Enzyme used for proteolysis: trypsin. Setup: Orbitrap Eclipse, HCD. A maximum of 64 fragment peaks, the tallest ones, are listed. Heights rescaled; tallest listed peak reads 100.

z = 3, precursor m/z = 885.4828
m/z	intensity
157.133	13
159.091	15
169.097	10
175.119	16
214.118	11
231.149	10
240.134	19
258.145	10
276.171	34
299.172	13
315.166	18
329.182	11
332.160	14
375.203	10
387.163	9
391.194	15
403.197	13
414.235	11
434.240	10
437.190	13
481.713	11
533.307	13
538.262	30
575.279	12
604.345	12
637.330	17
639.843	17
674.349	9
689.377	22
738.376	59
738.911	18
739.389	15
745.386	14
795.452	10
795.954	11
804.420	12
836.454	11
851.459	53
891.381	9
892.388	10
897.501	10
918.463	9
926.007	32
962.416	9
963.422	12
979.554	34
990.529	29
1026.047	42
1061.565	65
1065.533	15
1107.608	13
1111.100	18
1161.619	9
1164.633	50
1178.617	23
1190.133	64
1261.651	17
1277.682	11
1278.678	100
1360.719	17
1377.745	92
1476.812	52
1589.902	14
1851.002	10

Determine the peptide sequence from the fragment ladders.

In neutral form, the 3+ precursor at m/z 885.4828 has a mass of 2653.427 Da.

Start at 19.018 (water plus a proton) and follow the y series from the C-terminus:
y1 175.119: +156.101 = R
y3 391.194: +216.075 = tentatively D + T, or E + S, order unknown
y4 538.262: +147.068 = F
y5 637.330: +99.068 = V
y6 738.376: +101.046 = T
y7 851.459: +113.083 = L/I
y8 979.554: +128.095 = K
y9 1107.608: +128.054 = Q
y10 1164.633: +57.025 = G
y11 1278.678: +114.045 = N
y12 1377.745: +99.067 = V
y13 1476.812: +99.067 = V
y14 1589.902: +113.090 = L/I
y(n) 1851.002: +261.100 = tentatively F + N, order unknown
What remains between the final y ion and the whole peptide (MH+)? 803.43 = a gap, left open

For the b series, read from the N-terminus and start from a proton (1.007):
b2 276.171: +275.164 = tentatively F + K, order unknown
b4 434.240: +158.069 = tentatively A + S, or G + T, order unknown
b5 533.307: +99.067 = V
b6 604.345: +71.038 = A
b8 804.420: +200.075 = tentatively A + E, order unknown
b(n) 918.463: +114.043 = perhaps N, or G + G
b(n) 1065.533: +147.070 = F
b(n) 1178.617: +113.084 = L/I
b(n) 1277.682: +99.065 = V

Together the steps give [275.164][158.069]VA[200.075][114.043]FLVVNGQKLTVF[216.075]R, with each open stretch written as its mass. Read L as L or I.

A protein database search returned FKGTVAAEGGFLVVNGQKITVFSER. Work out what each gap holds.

The gap of 275.164 is FK, calculated 275.163.
The gap of 158.069 is GT, calculated 158.069.
The gap of 200.075 is AE, calculated 200.080.
The gap of 114.043 is GG, calculated 114.043.
The gap of 216.075 is SE, calculated 216.075.
Calculated mass 2653.423 Da; observed 2653.427 Da.

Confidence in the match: 99%
Identified fragments: {"y1": 175.119, "y3": 391.194, "y4": 538.262, "y5": 637.330, "y6": 738.376, "y7": 851.459, "y8": 979.554, "y9": 1107.608, "y10": 1164.633, "y11": 1278.678, "y11^2+": 639.843, "y12": 1377.745, "y12^2+": 689.377, "y13": 1476.812, "y13^2+": 738.911, "y14": 1589.902, "y14^2+": 795.452, "y16^2+": 897.501, "y17": 1851.002, "y17^2+": 926.007, "y18^2+": 990.529, "y19^2+": 1026.047, "y20^2+": 1061.565, "y21^2+": 1111.100, "y22^2+": 1161.619, "y23^2+": 1190.133, "y24^3+": 836.454, "b2": 276.171, "b4": 434.240, "b5": 533.307, "b6": 604.345, "b8": 804.420, "b10": 918.463, "b11": 1065.533, "b12": 1178.617, "b13": 1277.682, "y11-NH3": 1261.651, "y12-NH3": 1360.719, "internal-VN": 214.118, "internal-GTV-H2O": 240.134, "internal-GTV": 258.145, "internal-GTVA": 329.182, "internal-GGFL": 375.203, "y14^2+ isotope": 795.954}